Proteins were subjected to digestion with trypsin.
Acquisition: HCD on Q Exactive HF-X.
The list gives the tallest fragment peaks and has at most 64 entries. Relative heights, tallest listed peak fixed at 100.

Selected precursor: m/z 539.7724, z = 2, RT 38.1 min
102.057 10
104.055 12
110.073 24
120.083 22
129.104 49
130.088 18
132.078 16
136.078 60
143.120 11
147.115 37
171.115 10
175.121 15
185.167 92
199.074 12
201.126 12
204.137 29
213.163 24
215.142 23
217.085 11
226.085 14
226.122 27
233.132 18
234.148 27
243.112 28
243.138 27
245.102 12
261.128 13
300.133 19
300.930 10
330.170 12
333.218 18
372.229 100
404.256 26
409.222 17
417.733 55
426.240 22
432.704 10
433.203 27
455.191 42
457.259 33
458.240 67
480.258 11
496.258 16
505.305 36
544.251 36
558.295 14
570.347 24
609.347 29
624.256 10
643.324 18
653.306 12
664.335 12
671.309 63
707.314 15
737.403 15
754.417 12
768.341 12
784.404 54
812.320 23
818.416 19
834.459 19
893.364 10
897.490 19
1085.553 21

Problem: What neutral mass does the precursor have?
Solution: In daltons, 1077.530, from (m/z − 1.00728) × 2.

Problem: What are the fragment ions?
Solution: 147.115 y1+, 204.137 y2+, 372.229 y4+, 558.295 y6+, 818.416 y8+, 458.240 y9++, 261.128 b2+, 707.314 b6+, 129.104 y1-H2O+, 130.088 y1-NH3+, 754.417 y8-CH4SO+, 426.240 y9-CH4SO++, 233.132 a2+, 226.122 internal PAG, 544.251 internal PM(+15.99)LAD, 104.055 Imm-M, 136.078 Imm-Y

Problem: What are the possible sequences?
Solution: YPM(+15.99)LADPAGK
Estimated probability: 0.99
Other possibilities: nothing close

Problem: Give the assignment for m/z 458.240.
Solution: Peak at m/z 458.240, assigned y9++: the last 9 residues (PMLADPAGK), charge 2+.

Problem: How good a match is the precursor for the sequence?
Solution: m/z calculated: 539.7655. Resulting error: +12.8 ppm.

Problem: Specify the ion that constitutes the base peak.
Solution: m/z 372.229 is y4+: the last 4 residues (PAGK), charge 1+.

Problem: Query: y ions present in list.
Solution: y1, y2, y4, y6, y8 and y9.